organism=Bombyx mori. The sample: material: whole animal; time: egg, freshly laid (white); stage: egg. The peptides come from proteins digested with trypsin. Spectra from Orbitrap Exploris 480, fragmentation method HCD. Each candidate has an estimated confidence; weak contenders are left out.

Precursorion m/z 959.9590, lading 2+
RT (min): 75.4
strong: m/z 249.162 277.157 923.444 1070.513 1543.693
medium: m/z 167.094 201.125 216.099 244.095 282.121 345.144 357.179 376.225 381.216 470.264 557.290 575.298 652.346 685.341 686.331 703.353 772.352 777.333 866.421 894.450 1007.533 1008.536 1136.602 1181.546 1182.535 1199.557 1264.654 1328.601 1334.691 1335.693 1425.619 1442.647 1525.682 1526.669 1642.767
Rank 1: YLVTNEEFGYQH(+57.02)SFK
P(correct): 90%
Mods: carbamidomethylation on H12 | Formula: C89H123N21O27 | Calculated monoisotopic mass: 1917.8897 Da | Precursor error: +7.1 ppm | Bonds covered: 11 of 14 | Residues the ladder does not order: Y1-L2, S13-K15
Interpreted peaks:
  201.125 internal VT
  216.099 internal TN
  244.095 internal NE
  249.162 a2
  277.157 b2
  282.121 internal H(+57.02)S
  345.144 internal TNE
  376.225 b3
  381.216 y3
  557.290 y4-H2O
  575.298 y4
  685.341 y5-H2O
  686.331 y5-NH3
  703.353 y5
  772.352 y12++
  866.421 y6
  923.444 y7
  1070.513 y8
  1181.546 y9-H2O
  1182.535 y9-NH3
  1199.557 y9
  1328.601 y10
  1425.619 y11-NH3
  1442.647 y11
  1525.682 y12-H2O
  1526.669 y12-NH3
  1543.693 y12
  1642.767 y13